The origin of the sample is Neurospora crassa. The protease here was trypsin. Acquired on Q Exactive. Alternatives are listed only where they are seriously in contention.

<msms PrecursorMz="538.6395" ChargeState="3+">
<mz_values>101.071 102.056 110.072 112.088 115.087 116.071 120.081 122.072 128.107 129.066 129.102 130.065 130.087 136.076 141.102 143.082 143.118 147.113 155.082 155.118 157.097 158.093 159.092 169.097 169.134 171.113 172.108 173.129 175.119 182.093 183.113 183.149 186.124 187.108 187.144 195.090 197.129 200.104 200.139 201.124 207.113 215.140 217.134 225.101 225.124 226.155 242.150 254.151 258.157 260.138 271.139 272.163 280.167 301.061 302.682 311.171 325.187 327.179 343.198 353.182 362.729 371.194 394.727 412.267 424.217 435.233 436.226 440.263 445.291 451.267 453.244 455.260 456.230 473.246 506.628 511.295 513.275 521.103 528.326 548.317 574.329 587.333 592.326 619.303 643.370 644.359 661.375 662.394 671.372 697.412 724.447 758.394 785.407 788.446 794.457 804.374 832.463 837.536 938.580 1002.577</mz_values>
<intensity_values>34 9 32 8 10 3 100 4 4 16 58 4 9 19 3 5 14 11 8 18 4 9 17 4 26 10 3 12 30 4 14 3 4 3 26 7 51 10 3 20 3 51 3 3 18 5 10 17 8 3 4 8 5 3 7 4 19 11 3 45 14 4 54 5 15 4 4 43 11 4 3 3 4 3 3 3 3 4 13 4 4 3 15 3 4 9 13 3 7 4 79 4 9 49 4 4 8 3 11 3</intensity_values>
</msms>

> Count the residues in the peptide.
Number of residues: 15.

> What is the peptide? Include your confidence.
EIQAAVTIPVM[Oxidation]AKAR
Est. probability: 0.99

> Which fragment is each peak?
724.447 -> y7-CH4SO, 394.727 -> y7^2+, 215.140 -> a2, 788.446 -> y7, 353.182 -> b3-H2O, 101.071 -> imm. Q, 175.119 -> y1, 225.124 -> b2-H2O, 254.151 -> int. AVT-H2O, 424.217 -> b4-H2O, 592.326 -> y5, 362.729 -> y7-CH4SO^2+, 528.326 -> y5-CH4SO, 445.291 -> y4, 938.580 -> y9-CH4SO, 242.150 -> int. AAV, 102.056 -> a1, 158.093 -> y1-NH3, 272.163 -> int. AVT, 112.088 -> imm. R-NH3, 371.194 -> b3, 271.139 -> int. QAA, 451.267 -> y8^2+, 1002.577 -> y9, 837.536 -> y8-CH4SO, 513.275 -> b5, 343.198 -> a3

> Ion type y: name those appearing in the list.
y1, y4, y5, y7, y8 and y9.

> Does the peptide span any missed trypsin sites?
Yes; the enzyme missed 1, after K13.

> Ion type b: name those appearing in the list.
b3 and b5.

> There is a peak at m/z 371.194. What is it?
The ion b3 accounts for m/z 371.194: the first 3 residues (EIQ), charge 1+.